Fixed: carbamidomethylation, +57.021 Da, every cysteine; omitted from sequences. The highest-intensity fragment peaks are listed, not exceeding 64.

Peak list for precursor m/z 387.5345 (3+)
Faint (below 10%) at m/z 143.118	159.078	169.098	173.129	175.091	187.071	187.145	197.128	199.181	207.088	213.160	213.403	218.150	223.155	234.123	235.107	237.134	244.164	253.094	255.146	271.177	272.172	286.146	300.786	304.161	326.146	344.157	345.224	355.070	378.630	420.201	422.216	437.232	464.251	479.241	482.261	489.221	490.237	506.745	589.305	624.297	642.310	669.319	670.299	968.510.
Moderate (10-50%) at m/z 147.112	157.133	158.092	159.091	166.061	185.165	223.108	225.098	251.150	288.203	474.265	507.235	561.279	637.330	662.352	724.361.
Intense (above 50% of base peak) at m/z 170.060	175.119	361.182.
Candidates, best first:
#1 WIHSYIGER - 99%
Mods: none
Chemical formula: C54H77N15O14
Calculated monoisotopic mass: 1159.5774 Da
Matched intensity: 48%
Bond coverage: 6 of 8
Source protein: Vitamin K-dependent protein C (Proc, P31394)
Location: 444-452
Taxon: Rattus norvegicus
Residues whose order the peaks leave open: W1-H3
What each peak is: 158.092 = y1-NH3+, 159.078 = internal-GE-CO, 159.091 = imm(W), 175.119 = y1+, 187.071 = internal-GE, 207.088 = internal-HS-H2O, 223.155 = internal-IH-CO, 225.098 = internal-HS, 251.150 = internal-IH, 272.172 = a2+, 286.146 = y2-H2O+, 304.161 = y2+, 344.157 = y3-NH3+, 361.182 = y3+, 437.232 = b3+, 474.265 = y4+, 479.241 = y8-NH3++, 637.330 = y5+, 669.319 = b5-H2O+, 724.361 = y6+

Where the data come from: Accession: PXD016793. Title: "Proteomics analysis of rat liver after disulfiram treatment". Organism(s): Rattus norvegicus. Recorded for this sample: strain: Sprague-Dawley; material: liver; treatment: none (standard diet alone); dose: 0 mg/kg body weight; medium: standard diet; time: 12 weeks. Peptides were produced with trypsin as the protease. Instrument = Q Exactive; fragmentation = HCD.